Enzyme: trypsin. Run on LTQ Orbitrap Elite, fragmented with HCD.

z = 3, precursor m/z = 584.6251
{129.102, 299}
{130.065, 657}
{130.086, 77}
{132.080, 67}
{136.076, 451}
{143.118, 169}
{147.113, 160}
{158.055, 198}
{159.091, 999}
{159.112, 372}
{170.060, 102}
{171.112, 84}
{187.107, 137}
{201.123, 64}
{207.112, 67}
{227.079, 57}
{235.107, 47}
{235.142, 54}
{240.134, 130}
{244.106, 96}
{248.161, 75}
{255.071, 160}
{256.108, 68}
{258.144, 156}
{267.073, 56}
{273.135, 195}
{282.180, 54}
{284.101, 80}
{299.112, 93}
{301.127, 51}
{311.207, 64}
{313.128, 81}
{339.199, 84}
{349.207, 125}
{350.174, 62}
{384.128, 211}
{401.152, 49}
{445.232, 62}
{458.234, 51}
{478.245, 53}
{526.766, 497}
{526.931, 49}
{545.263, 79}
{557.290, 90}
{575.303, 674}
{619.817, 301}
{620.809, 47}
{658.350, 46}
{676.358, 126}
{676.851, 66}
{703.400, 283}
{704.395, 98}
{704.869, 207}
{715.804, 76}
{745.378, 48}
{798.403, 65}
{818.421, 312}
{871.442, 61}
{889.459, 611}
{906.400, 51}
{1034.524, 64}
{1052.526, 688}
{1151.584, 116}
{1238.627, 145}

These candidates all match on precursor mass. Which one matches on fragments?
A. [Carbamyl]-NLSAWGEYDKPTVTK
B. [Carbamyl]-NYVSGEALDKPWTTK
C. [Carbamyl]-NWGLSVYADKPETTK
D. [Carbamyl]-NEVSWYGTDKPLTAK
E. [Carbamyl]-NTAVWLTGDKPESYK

C

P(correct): 0.85
Ion assignments:
  147.113 y1
  248.161 y2
  349.207 y3
  478.245 y4
  575.303 y5
  703.400 y6
  818.421 y7
  889.459 y8
  445.232 y8(2+)
  1052.526 y9
  526.766 y9(2+)
  1151.584 y10
  1238.627 y11
  619.817 y11(2+)
  676.358 y12(2+)
  704.869 y13(2+)
  158.055 b1
  401.152 b3
  129.102 y1-H2O
  130.086 y1-NH3
  557.290 y5-H2O
  871.442 y8-H2O
  1034.524 y9-H2O
  384.128 b3-NH3
  143.118 int(GL-CO)
  159.112 int(SV-CO)
  171.112 int(GL)
  187.107 int(SV)
  201.123 int(LS)
  207.112 int(YA-CO)
  235.107 int(YA)
  240.134 int(GLS-H2O)
  244.106 int(WG)
  258.144 int(GLS)
  136.076 imm(Y)
  159.091 imm(W)